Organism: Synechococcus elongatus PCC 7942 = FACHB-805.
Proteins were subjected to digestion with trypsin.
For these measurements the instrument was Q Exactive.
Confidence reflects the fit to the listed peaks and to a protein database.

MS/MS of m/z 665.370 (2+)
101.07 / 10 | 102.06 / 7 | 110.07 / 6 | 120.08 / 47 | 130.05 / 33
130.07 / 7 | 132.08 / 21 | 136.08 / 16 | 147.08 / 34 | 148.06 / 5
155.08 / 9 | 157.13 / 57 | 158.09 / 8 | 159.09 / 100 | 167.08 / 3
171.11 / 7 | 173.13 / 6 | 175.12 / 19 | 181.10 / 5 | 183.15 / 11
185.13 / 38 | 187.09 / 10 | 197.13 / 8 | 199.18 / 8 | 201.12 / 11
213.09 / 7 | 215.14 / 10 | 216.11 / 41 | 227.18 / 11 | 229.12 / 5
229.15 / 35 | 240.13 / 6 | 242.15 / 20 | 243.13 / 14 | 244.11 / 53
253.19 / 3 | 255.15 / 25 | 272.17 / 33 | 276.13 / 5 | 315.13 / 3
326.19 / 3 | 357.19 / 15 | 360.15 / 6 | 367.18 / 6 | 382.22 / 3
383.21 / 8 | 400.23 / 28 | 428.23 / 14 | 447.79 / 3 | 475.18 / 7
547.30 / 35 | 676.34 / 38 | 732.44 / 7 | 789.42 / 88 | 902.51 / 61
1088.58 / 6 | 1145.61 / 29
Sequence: ALGWILEFQPR
Est. probability: 99%
Other contenders: nothing close
Mods: none; Chemical formula: C64H96N16O15; Intensity explained: 74%; Measured neutral mass: 1328.725 Da; Cleavage: one end was not made by the enzyme; Order not fixed by the main ion series: A1-L2
Peak identities:
ion	m/z
y1	175.12
y2	272.17
y3	400.23
y4	547.30
y5	676.34
y6	789.42
y7	902.51
y9	1145.61
b2	185.13
b3	242.15
b4	428.23
y1-NH3	158.09
y2-NH3	255.15
y3-H2O	382.22
y3-NH3	383.21
a2	157.13
internal LG	171.11
internal IL-CO	199.18
internal LE-CO	215.14
internal GW-CO	216.11
internal IL	227.18
internal LE	243.13
internal GW	244.11
internal FQ	276.13
internal LGW	357.19
imm. Q	101.07
imm. E	102.06
imm. F	120.08
imm. W	159.09